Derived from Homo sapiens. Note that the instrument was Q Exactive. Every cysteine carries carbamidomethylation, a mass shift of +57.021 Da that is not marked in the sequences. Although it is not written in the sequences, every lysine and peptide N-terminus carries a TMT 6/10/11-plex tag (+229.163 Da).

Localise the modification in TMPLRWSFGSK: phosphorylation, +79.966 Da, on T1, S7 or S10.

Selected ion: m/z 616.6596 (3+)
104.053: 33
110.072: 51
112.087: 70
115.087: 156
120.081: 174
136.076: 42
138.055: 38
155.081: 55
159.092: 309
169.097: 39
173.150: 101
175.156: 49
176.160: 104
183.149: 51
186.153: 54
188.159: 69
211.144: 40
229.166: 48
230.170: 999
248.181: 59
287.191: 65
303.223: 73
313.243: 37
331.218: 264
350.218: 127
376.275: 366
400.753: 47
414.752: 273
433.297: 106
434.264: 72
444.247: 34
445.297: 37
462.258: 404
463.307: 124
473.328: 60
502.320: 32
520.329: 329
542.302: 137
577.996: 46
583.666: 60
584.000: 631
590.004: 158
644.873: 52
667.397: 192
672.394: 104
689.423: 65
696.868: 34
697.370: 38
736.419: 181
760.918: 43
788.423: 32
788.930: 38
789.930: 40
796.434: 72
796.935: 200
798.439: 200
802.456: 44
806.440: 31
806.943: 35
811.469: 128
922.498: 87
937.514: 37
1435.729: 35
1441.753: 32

S7 bears the modification, and the peptide is TMPLRWS[Phospho]FGSK. The ion evidence from y2 at 463.307, y3 at 520.329 and y4 at 667.397 matches a modified S7 and not a modification on S10. It is S7, and not T1, that fits b1 at 331.218, b5(2+) at 414.752 and b4 at 672.394.

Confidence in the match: firm, 99%
Interpreted peaks: 230.170 is tag ion, 584.000 is prec-H3PO4(3+), 462.258 is b2, 376.275 is y1, 520.329 is y3, 159.092 is Imm-W, 414.752 is b5(2+), 331.218 is b1, 667.397 is y4, 736.419 is y5-H3PO4, 120.081 is Imm-F, 542.302 is b7-H3PO4(2+), 811.469 is b5-NH3, 463.307 is y2, 672.394 is b4, 922.498 is y6-H3PO4, 303.223 is a1, 434.264 is a2, 112.087 is Imm-R-NH3, 644.873 is y9-H3PO4(2+), 183.149 is internal PL-CO, 211.144 is internal PL, 445.297 is y2-H2O, 444.247 is b2-H2O, 104.053 is Imm-M, 502.320 is y3-H2O